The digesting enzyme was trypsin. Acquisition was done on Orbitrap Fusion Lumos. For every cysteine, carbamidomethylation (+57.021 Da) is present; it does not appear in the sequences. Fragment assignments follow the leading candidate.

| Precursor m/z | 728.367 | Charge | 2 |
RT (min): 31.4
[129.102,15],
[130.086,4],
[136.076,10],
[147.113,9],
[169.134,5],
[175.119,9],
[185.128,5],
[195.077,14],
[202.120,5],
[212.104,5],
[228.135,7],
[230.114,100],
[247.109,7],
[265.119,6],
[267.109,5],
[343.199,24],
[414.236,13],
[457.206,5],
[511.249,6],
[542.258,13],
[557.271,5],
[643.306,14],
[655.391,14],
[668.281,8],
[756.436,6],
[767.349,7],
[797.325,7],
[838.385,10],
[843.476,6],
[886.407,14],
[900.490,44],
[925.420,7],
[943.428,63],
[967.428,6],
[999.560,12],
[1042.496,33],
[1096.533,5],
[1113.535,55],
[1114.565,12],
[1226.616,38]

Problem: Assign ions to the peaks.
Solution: 147.113 (y1), 542.258 (y4), 643.306 (y5), 886.407 (y7), 943.428 (y8), 1042.496 (y9), 1113.535 (y10), 557.271 (y10++), 1226.616 (y11), 230.114 (b2), 343.199 (b3), 414.236 (b4), 129.102 (y1-H2O), 130.086 (y1-NH3), 925.420 (y8-H2O), 212.104 (b2-H2O), 202.120 (a2), 185.128 (internal IA), 267.109 (internal HE)

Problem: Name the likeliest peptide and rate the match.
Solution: TQIAVGGWTHEEK
How sure: very strong
Likely interfering peptide: LNNDVGSTPIQAAR [z=2] - 175.119 (y1), 228.135 (b2), 457.206 (b4), 655.391 (y6), 756.436 (y7), 843.476 (y8), 900.490 (y9), 999.560 (y10)